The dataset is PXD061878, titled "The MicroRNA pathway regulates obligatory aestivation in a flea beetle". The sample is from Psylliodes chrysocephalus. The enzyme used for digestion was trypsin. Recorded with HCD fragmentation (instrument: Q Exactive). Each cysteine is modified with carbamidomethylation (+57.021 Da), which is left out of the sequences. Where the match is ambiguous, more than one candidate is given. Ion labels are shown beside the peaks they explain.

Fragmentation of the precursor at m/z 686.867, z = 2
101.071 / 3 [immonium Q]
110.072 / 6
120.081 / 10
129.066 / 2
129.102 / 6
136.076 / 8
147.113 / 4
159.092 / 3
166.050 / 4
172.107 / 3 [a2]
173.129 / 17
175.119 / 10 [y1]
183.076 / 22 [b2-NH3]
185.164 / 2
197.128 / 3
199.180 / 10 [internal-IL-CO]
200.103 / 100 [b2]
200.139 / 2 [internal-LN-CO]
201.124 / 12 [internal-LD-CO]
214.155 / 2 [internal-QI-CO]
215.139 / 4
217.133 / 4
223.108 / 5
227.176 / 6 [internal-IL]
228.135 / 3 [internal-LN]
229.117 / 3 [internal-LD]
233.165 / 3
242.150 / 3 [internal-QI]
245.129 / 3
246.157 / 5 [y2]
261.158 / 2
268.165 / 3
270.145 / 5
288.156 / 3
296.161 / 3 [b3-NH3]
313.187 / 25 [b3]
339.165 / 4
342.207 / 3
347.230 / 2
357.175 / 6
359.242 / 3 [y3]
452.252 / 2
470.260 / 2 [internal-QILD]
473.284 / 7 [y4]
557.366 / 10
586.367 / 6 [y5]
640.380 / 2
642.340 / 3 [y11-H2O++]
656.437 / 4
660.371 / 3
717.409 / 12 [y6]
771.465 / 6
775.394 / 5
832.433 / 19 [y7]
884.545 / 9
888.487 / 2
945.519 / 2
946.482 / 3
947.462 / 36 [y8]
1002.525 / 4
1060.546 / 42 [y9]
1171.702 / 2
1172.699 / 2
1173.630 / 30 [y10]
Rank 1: AQILDDMLNLAR, probability 99%
Modified residues: none
Calculated mass: 1371.7180 Da
Bond coverage: 10 of 11
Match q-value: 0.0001
From protein: Aminopeptidase (PSYICH_LOCUS13105, A0A9P0D703)
Species: Psylliodes chrysocephalus
Neutral mass: 1371.719 Da